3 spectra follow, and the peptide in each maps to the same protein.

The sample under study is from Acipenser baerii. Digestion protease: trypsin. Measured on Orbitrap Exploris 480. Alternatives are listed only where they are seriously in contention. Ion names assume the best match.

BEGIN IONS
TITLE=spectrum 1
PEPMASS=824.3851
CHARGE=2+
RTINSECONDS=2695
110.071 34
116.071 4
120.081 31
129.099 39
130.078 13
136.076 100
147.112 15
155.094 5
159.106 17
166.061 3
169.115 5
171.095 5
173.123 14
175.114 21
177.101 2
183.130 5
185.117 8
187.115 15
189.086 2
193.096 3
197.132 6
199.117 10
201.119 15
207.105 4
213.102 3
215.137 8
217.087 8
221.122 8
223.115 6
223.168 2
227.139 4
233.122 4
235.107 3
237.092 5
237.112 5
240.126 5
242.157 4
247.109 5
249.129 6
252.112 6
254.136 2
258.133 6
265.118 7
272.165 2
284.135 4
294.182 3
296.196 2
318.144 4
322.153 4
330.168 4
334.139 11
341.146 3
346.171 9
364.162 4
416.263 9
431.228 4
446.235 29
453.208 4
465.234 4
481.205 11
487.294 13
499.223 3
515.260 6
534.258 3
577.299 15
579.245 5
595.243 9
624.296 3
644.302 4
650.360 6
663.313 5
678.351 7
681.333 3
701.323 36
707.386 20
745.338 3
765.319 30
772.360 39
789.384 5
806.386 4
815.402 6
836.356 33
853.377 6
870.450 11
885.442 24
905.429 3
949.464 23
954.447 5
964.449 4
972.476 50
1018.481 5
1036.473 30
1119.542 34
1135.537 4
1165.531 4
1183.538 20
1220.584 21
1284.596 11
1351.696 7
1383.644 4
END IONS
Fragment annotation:
- 322.15: y_2 +M[Oxidation]R
- 765.32: y_6
- 836.36: y_7 +A
- 1036.47: y_9 +SL
- 1183.54: y_10 +F
- 1284.60: y_11 +T
- 465.23: b_4
- 515.26: y_4-CH4SO
- 644.30: y_5-CH4SO
- 701.32: y_6-CH4SO
- 772.36: y_7-CH4SO
- 885.44: y_8-CH4SO
- 972.48: y_9-CH4SO
- 1119.54: y_10-CH4SO
- 1165.53: y_10-H2O
- 1220.58: y_11-CH4SO
- 1383.64: y_12-CH4SO
- 346.17: b_3-H2O
- 120.08: Imm-F
- 136.08: Imm-Y
Putative IDs:
1. LSYTFSLAGEQEM[Oxidation]R, probability 99%

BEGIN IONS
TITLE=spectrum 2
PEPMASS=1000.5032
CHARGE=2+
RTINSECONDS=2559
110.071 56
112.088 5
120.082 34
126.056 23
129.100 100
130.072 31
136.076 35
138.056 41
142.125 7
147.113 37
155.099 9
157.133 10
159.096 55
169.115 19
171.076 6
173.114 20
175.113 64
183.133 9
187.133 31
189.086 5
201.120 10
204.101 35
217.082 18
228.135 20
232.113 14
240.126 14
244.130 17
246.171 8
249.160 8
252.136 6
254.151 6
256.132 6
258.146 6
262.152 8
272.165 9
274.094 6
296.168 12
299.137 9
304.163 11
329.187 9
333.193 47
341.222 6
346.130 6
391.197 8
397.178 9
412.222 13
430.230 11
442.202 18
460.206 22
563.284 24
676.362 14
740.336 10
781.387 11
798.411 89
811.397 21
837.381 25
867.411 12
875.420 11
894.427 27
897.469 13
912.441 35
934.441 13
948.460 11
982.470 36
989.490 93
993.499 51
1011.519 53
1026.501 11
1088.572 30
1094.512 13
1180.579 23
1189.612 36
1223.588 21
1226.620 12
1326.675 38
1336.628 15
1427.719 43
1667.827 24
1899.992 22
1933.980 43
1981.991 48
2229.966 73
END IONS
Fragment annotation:
- 147.11: y_1 +K
- 333.19: y_2 +W
- 563.28: y_4 +TE
- 676.36: y_5 +I
- 989.49: y_8 +PDT
- 1088.57: y_9 +V
- 1189.61: y_10 +T
- 1326.68: y_11 +H
- 1427.72: y_12 +T
- 460.21: b_5
- 811.40: b_8 +ITH
- 912.44: b_9 +T
- 1011.52: b_10 +V
- 1223.59: b_12 +PD
- 1667.83: b_16
- 875.42: y_7-NH3
- 948.46: y_17-NH3++
- 442.20: b_5-H2O
- 894.43: b_9-H2O
- 993.50: b_10-H2O
- 204.10: a_3
- 244.13: int(GSV)
- 110.07: Imm-H
Putative IDs:
1. SGSVEITHTVPDTITEWK, probability 95%

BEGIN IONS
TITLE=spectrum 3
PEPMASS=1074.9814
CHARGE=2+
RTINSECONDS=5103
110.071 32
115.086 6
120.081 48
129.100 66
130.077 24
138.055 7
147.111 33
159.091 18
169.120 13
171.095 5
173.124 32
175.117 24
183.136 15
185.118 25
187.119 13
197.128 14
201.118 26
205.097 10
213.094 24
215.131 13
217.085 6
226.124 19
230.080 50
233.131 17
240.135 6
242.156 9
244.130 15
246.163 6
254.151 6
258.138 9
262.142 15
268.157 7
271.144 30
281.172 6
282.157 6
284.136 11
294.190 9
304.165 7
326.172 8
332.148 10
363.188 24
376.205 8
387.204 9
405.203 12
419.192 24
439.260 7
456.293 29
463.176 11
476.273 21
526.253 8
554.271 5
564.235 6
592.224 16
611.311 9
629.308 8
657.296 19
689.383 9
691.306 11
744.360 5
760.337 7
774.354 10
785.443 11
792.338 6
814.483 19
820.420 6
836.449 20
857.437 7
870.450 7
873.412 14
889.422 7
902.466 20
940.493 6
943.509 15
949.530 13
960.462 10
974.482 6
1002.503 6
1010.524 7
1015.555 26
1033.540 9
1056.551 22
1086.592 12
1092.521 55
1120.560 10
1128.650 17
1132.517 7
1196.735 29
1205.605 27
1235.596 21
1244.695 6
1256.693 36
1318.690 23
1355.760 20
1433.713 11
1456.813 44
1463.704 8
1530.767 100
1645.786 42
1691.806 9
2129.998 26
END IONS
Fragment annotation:
- 147.11: y_1 +K
- 262.14: y_2 +D
- 363.19: y_3 +T
- 476.27: y_4 +L
- 689.38: y_6 +NV
- 836.45: y_7 +F
- 949.53: y_8 +L
- 1086.59: y_9 +H
- 1235.60: y_10 +C[Methylthio]
- 1463.70: y_12 +DI
- 1691.81: y_14 +NN
- 960.46: y_16++ +VE
- 230.08: b_2 +DN
- 244.13: y_2-H2O
- 110.07: Imm-H
- 120.08: Imm-F
Putative IDs:
1. DNVENNDIC[Methylthio]HLFNVLTDK, probability 99%

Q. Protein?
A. Alpha-2-macroglobulin-like protein 1 isoform X1 (A2ML1, A0AAD8CDQ7, Acipenser oxyrinchus).

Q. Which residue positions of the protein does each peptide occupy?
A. DNVENNDICHLFNVLTDK (278-295), SGSVEITHTVPDTITEWK (751-768), LSYTFSLAGEQEMR (1156-1169).

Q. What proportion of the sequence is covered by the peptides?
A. 50 of the 1471 residues, or 3%.